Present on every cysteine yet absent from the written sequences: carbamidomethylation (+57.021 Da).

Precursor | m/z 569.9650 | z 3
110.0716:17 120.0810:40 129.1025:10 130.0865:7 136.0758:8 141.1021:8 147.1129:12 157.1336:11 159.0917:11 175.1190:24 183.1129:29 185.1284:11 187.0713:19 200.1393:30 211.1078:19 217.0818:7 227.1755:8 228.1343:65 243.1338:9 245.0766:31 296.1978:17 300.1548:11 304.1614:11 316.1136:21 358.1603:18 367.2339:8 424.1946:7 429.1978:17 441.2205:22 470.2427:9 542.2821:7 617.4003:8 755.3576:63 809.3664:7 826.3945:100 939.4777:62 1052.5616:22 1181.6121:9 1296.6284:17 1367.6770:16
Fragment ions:
175.1190 y1 +R
304.1614 y2 +E
441.2205 y3 +H
755.3576 y5 +WQ
826.3945 y6 +A
939.4777 y7 +L
470.2427 y7++
1052.5616 y8 +L
1181.6121 y9 +E
1296.6284 y10 +D
1367.6770 y11 +A
228.1343 b2 +IN
424.1946 y3-NH3
809.3664 y6-NH3
211.1078 b2-NH3
200.1393 a2
157.1336 LA-CO internal
185.1284 LA internal
187.0713 AD internal
217.0818 DE-CO internal
227.1755 LL internal
243.1338 EL internal
245.0766 DE internal
300.1548 LAD internal
316.1136 ADE internal
358.1603 DEL internal
429.1978 LADE internal
110.0716 Imm-H
159.0917 Imm-W
Ranked matches:
1. INLADELLAWQHER (99%)
Monoisotopic mass: 1706.8740 Da | Precursor error: -0.5 ppm | Backbone bonds with an ion: 11 of 13 | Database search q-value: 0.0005

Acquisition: Organisms in this study: Spodoptera frugiperda and Trichoplusia ni. The peptides come from proteins digested with trypsin. The peak lists were processed by MaxQuant, which moves fragments of known charge to their 1+ m/z.